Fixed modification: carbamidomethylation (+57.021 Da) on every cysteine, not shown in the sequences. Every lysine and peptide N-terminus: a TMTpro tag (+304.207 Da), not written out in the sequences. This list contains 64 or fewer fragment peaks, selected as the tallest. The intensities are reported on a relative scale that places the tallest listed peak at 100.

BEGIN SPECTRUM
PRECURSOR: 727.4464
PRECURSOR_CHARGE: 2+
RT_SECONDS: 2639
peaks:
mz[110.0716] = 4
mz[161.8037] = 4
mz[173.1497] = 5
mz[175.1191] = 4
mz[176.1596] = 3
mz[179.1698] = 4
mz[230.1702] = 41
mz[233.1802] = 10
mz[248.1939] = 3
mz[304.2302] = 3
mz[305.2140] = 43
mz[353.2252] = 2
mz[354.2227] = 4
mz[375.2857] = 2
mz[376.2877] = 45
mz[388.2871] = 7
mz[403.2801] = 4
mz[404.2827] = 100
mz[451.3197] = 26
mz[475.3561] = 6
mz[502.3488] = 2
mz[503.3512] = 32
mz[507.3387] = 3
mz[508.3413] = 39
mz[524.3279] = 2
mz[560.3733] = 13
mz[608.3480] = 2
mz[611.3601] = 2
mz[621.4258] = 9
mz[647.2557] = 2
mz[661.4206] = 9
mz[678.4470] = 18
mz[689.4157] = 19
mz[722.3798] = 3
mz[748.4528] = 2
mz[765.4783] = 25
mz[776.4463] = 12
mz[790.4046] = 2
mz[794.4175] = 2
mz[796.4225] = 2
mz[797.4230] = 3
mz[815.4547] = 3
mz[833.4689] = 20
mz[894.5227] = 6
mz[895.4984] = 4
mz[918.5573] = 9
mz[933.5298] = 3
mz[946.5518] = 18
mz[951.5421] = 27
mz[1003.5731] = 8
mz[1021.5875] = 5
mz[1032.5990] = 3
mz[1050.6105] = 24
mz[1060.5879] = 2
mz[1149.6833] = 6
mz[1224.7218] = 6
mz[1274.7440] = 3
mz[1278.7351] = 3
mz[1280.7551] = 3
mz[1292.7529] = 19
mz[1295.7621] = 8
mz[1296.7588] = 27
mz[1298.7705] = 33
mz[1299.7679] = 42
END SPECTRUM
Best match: VVGEGSGLK 0.40 or VVEGGSLGK 0.15 or VVEGSGGLK 0.10 or VVEGGSGLK 0.10
Neutral mass: 1452.878 Da
Peak labels, taking the likeliest candidate: {"305.2140": "tag ion", "376.2877": "a1", "404.2827": "b1", "451.3197": "y1", "475.3561": "a2", "503.3512": "b2", "560.3733": "b3", "621.4258": "y3", "661.4206": "a4", "689.4157": "b4", "748.4528": "y5-NH3", "765.4783": "y5", "815.4547": "b6-H2O", "833.4689": "b6", "894.5227": "y6", "933.5298": "y7-H2O", "951.5421": "y7", "1003.5731": "b8", "1032.5990": "y8-H2O", "1050.6105": "y8"}

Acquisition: The biological material was derived from Homo sapiens. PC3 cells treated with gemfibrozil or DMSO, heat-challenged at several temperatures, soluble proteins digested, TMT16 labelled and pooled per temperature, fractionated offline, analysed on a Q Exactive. Experimental condition: strain: PC3; fraction: 12. Digestion was done with trypsin. MS/MS on Q Exactive, fragmentation by HCD.